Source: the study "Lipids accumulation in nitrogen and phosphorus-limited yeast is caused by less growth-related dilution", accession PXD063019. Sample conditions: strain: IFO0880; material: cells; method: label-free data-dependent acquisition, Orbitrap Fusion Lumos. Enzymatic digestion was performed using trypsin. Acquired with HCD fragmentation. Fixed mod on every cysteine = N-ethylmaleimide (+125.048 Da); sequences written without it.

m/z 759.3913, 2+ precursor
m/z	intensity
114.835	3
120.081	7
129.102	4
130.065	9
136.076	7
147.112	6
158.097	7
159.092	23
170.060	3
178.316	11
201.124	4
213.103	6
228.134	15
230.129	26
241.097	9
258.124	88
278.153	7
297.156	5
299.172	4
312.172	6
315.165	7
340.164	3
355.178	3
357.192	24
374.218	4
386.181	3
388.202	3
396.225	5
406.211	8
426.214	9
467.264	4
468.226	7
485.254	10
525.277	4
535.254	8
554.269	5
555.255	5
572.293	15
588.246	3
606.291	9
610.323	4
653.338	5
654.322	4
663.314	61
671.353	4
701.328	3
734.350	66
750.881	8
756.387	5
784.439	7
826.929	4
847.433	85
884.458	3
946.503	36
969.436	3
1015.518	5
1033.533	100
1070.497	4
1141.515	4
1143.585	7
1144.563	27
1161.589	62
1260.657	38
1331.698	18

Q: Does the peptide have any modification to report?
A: The answer is no.

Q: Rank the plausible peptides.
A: WAVQSVLAGAEQMK - secure

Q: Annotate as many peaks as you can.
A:
m/z 147.112: y1
m/z 278.153: y2
m/z 406.211: y3
m/z 535.254: y4
m/z 606.291: y5
m/z 663.314: y6
m/z 734.350: y7
m/z 847.433: y8
m/z 946.503: y9
m/z 1033.533: y10
m/z 1161.589: y11
m/z 1260.657: y12
m/z 1331.698: y13
m/z 258.124: b2
m/z 357.192: b3
m/z 485.254: b4
m/z 671.353: b6
m/z 784.439: b7
m/z 129.102: y1-H2O
m/z 388.202: y3-H2O
m/z 1015.518: y10-H2O
m/z 1143.585: y11-H2O
m/z 1144.563: y11-NH3
m/z 468.226: b4-NH3
m/z 554.269: b5-H2O
m/z 555.255: b5-NH3
m/z 653.338: b6-H2O
m/z 654.322: b6-NH3
m/z 230.129: a2
m/z 750.881: precursor-NH3++
m/z 228.134: int. VQ
m/z 297.156: int. VQS-H2O
m/z 299.172: int. AVQ
m/z 315.165: int. VQS
m/z 159.092: imm(W)